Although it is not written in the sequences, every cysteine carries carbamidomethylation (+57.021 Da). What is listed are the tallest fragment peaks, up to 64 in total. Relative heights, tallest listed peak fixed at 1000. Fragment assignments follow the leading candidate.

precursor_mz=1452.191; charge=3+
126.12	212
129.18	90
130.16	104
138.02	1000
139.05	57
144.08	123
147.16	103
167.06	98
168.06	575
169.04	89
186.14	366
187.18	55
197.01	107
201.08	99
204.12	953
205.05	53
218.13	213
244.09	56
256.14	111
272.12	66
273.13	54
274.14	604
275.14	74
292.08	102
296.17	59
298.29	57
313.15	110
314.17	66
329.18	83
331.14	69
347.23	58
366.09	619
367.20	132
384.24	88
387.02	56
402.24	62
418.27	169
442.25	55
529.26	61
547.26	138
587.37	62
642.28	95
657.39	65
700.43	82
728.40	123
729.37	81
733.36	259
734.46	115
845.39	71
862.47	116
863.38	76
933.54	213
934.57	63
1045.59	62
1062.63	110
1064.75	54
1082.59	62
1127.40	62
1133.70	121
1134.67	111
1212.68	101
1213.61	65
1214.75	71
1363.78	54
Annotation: nothing assigned
Sequence: no peptide assigned
Observed mass: 4353.551 Da

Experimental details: Sample source (organism): Homo sapiens. Experimental condition: material: fresh frozen brain tissue; clinical group: normal brain. The measurements were made on Orbitrap Fusion Lumos. Fragments were measured at unit resolution, so match them within 0.5 m/z.